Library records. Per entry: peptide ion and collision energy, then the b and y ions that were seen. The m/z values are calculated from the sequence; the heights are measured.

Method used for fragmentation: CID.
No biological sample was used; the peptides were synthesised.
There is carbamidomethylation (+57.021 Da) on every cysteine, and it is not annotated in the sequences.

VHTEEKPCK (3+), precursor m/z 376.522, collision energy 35
(147.113 : 46) y1
(154.075 : 5) y2^2
(234.116 : 13) b4^2
(237.135 : 24) b2
(266.649 : 3) y4^2
(307.143 : 49) y2
(331.171 : 59) y5^2
(338.182 : 14) b3
(404.196 : 43) y3
(411.211 : 17) b7^2
(446.216 : 86) y7^2
(467.225 : 20) b4
(491.227 : 88) b8^2
(514.745 : 100) y8^2
(532.291 : 6) y4
(596.267 : 21) b5
(661.334 : 5) y5
(724.362 : 1) b6
(821.415 : 1) b7

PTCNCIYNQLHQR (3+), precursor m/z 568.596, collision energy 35
(175.119 : 2) y1
(199.108 : 5) b2
(220.622 : 5) y3^2
(277.164 : 3) y4^2
(303.178 : 18) y2
(341.193 : 8) y5^2
(359.138 : 9) b3
(398.215 : 9) y6^2
(440.236 : 48) y3
(473.181 : 5) b4
(479.746 : 17) y7^2
(536.288 : 24) y8^2
(553.320 : 32) y4
(616.304 : 17) y9^2
(633.212 : 13) b5
(673.325 : 29) y10^2
(681.379 : 14) y5
(701.306 : 11) b11^2
(746.296 : 25) b6
(753.340 : 100) y11^2
(765.335 : 6) b12^2
(795.422 : 32) y6
(803.864 : 59) y12^2
(909.359 : 9) b7
(958.485 : 16) y7
(1023.402 : 2) b8
(1071.569 : 1) y8
(1151.461 : 4) b9
(1231.600 : 1) y9
(1264.545 : 2) b10

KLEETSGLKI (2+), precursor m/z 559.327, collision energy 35
(242.186 : 7) b2
(259.171 : 1) y5^2
(260.197 : 17) y2
(301.163 : 1) b5^2
(371.229 : 10) b3
(373.190 : 2) b7^2
(373.281 : 2) y3
(374.216 : 1) y7^2
(430.302 : 4) y4
(493.779 : 11) b9^2
(495.279 : 3) y9^2
(500.271 : 7) b4
(517.334 : 6) y5
(601.319 : 4) b5
(618.382 : 14) y6
(688.351 : 3) b6
(745.373 : 7) b7
(747.425 : 10) y7
(858.457 : 100) b8
(876.467 : 34) y8
(986.552 : 14) b9
(989.551 : 36) y9

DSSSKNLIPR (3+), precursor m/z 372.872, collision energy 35
(175.119 : 99) y1
(203.066 : 43) b2
(253.116 : 1) b5^2
(272.172 : 100) y2
(290.098 : 4) b3
(310.138 : 2) b6^2
(366.680 : 87) b7^2
(385.256 : 14) y3
(414.259 : 45) y7^2
(423.222 : 80) b8^2
(457.775 : 27) y8^2
(471.748 : 14) b9^2
(498.340 : 1) y4
(501.291 : 14) y9^2
(505.225 : 10) b5
(612.383 : 2) y5
(619.268 : 2) b6
(732.352 : 19) b7

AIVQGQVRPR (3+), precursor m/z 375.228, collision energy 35
(175.119 : 1) y1
(185.128 : 10) b2
(264.174 : 1) y4^2
(272.172 : 1) y2
(284.197 : 2) b3
(328.204 : 1) y5^2
(356.714 : 6) y6^2
(412.255 : 2) b4
(420.744 : 15) y7^2
(426.756 : 1) b8^2
(428.273 : 1) y3
(469.277 : 1) b5
(470.278 : 100) y8^2
(475.283 : 1) b9^2
(526.820 : 1) y9^2
(597.336 : 1) b6

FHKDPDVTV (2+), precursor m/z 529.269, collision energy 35
(219.134 : 26) y2
(285.135 : 46) b2
(313.158 : 1) b5^2
(318.202 : 3) y3
(370.672 : 6) b6^2
(413.230 : 8) b3
(420.206 : 31) b7^2
(433.229 : 1) y4
(455.735 : 41) y8^2
(470.730 : 100) b8^2
(625.309 : 1) b5
(645.309 : 3) y6
(740.336 : 10) b6
(773.404 : 57) y7
(839.405 : 48) b7
(910.463 : 1) y8
(940.452 : 2) b8

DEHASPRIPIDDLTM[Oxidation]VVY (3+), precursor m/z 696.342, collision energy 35
(227.090 : 1) b4^2
(245.077 : 1) b2
(270.606 : 1) b5^2
(281.150 : 2) y2
(319.132 : 1) b6^2
(380.218 : 1) y3
(382.136 : 1) b3
(397.183 : 1) b7^2
(453.173 : 1) b4
(453.725 : 1) b8^2
(502.251 : 1) b9^2
(527.253 : 1) y4
(540.205 : 1) b5
(558.793 : 1) b10^2
(616.307 : 1) b11^2
(673.820 : 1) b12^2
(725.884 : 1) y12^2
(730.362 : 2) b13^2
(741.385 : 1) y6
(774.411 : 1) y13^2
(780.886 : 2) b14^2
(793.359 : 1) b7
(853.445 : 1) y15^2
(854.404 : 38) b15^2
(903.938 : 100) b16^2
(953.472 : 66) b17^2
(971.439 : 1) y8
(986.496 : 1) y17^2
(1003.496 : 1) b9
(1084.523 : 1) y9
(1116.580 : 1) b10
(1181.576 : 1) y10
(1231.607 : 1) b11
(1294.660 : 1) y11
(1346.634 : 1) b12
(1450.761 : 1) y12

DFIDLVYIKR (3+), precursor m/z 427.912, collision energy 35
(175.119 : 1) y1
(263.103 : 12) b2
(290.184 : 2) y4^2
(303.214 : 1) y2
(376.187 : 3) b3
(396.261 : 4) y6^2
(416.298 : 3) y3
(453.774 : 21) y7^2
(491.214 : 1) b4
(510.316 : 100) y8^2
(554.308 : 1) b9^2
(579.361 : 1) y4
(583.850 : 1) y9^2
(604.298 : 1) b5
(678.430 : 1) y5
(703.366 : 1) b6
(791.514 : 1) y6
(866.429 : 1) b7
(906.541 : 1) y7

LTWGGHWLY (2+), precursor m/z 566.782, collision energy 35
(182.081 : 21) y1
(215.139 : 17) b2
(295.165 : 3) y2
(338.166 : 1) y5^2
(401.218 : 2) b3
(419.703 : 2) b7^2
(458.240 : 5) b4
(459.716 : 100) y7^2
(476.245 : 34) b8^2
(481.245 : 3) y3
(510.240 : 7) y8^2
(515.261 : 2) b5
(618.303 : 2) y4
(652.320 : 5) b6
(675.325 : 7) y5
(732.346 : 32) y6
(838.399 : 8) b7
(918.426 : 69) y7
(951.484 : 80) b8
(1019.473 : 6) y8

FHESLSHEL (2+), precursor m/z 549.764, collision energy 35
(243.121 : 10) y4^2
(251.108 : 1) b4^2
(261.145 : 2) y2
(285.135 : 64) b2
(343.179 : 1) y6^2
(351.166 : 1) b6^2
(398.203 : 7) y3
(414.177 : 22) b3
(419.696 : 21) b7^2
(476.230 : 41) y8^2
(484.217 : 100) b8^2
(501.209 : 3) b4
(598.320 : 4) y5
(614.293 : 5) b5
(685.352 : 24) y6
(701.325 : 7) b6
(814.394 : 61) y7
(838.384 : 9) b7
(951.453 : 1) y8
(967.427 : 1) b8

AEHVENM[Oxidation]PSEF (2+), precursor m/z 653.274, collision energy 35
(201.087 : 1) b2
(295.129 : 3) y2
(338.146 : 2) b3
(382.161 : 2) y3
(414.171 : 2) b7^2
(437.214 : 3) b4
(462.698 : 5) b8^2
(479.214 : 65) y4
(506.214 : 6) b9^2
(553.235 : 12) y9^2
(566.257 : 8) b5
(570.735 : 100) b10^2
(617.756 : 2) y10^2
(626.249 : 9) y5
(680.300 : 5) b6
(740.292 : 5) y6
(827.335 : 74) b7
(869.335 : 4) y7
(924.388 : 3) b8
(968.403 : 4) y8
(1011.420 : 11) b9
(1105.462 : 1) y9
(1140.463 : 7) b10

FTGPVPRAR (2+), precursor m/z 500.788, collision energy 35
(175.119 : 22) y1
(246.156 : 7) y2
(249.123 : 8) b2
(250.159 : 10) y4^2
(299.693 : 1) y5^2
(306.145 : 1) b3
(348.219 : 26) y6^2
(376.730 : 100) y7^2
(378.214 : 2) b7^2
(402.257 : 4) y3
(403.198 : 3) b4
(413.732 : 3) b8^2
(427.254 : 41) y8^2
(502.266 : 1) b5
(598.378 : 3) y5
(599.319 : 3) b6
(695.431 : 8) y6
(752.453 : 20) y7
(755.420 : 7) b7
(826.457 : 21) b8
(853.500 : 2) y8

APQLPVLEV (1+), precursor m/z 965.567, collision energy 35
(297.156 : 2) b3
(360.213 : 6) y3
(410.240 : 18) b4
(459.281 : 1) y4
(507.293 : 5) b5
(556.334 : 100) y5
(606.361 : 33) b6
(669.418 : 25) y6
(719.445 : 71) b7
(797.477 : 5) y7
(848.488 : 92) b8
(894.529 : 6) y8